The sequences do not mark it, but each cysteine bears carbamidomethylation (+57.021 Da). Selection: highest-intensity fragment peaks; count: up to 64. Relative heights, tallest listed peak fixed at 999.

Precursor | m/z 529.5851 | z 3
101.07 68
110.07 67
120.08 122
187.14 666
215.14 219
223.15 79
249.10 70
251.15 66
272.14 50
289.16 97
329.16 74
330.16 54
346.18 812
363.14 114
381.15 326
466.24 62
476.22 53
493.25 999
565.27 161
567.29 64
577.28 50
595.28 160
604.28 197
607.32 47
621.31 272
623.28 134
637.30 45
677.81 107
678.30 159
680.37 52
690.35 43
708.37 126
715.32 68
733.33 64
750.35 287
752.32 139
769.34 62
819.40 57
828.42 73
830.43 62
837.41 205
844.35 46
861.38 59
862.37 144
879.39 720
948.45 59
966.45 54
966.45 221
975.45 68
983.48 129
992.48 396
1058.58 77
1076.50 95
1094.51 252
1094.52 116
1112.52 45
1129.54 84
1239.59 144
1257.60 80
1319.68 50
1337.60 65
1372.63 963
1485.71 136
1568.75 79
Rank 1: TLDQHIEEQFGGGR
Confidence: 99%
PTMs: none
Chemical formula: C67H103N21O24
Calculated monoisotopic mass: 1585.7485 Da
Precursor error: -9.4 ppm
Intensity explained: 84%
Backbone bonds with an ion: 12 of 13
Stretches of unproven order: G13-R14
Interpreted peaks: 493.25 = y5; 1372.63 = y12; 346.18 = y4; 879.39 = y8; 187.14 = a2; 992.48 = y9; 381.15 = internal-DQH; 750.35 = y7; 621.31 = y6; 1094.51 = b9; 215.14 = b2; 837.41 = b7; 604.28 = y6-NH3; 565.27 = y10++; 595.28 = b5; 678.30 = b12++; 1239.59 = y11-H2O; 862.37 = y8-NH3; 1485.71 = y13; 708.37 = b6; 120.08 = imm. F; 677.81 = y12-H2O++; 289.16 = y3; 1076.50 = b9-H2O; 1129.54 = y10; 1257.60 = y11; 329.16 = y4-NH3; 975.45 = y9-NH3; 101.07 = imm. Q; 110.07 = imm. H; 1337.60 = b12-H2O; 733.33 = y7-NH3; 567.29 = a5; 948.45 = b8-H2O; 861.38 = y8-H2O; 819.40 = b7-H2O; 966.45 = b8; 330.16 = b3; 476.22 = y5-NH3; 680.37 = a6; 272.14 = y3-NH3; 577.28 = b5-H2O; 1112.52 = y10-NH3; 690.35 = b6-H2O

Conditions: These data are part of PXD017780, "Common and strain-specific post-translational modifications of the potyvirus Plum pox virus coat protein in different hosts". Phosphorylation and O-GlcNAcylation of the Plum pox virus coat protein were mapped in virions purified from different hosts and virus strains. This run is a phosphopeptide-enriched sample of virions from Prunus persica infected with the PPV-5'BD-GFP clone. Sample details: material: purified virions; extract: phosphopeptide enrichment (IMAC). The proteins were cleaved with trypsin. Data were collected on TripleTOF 5600.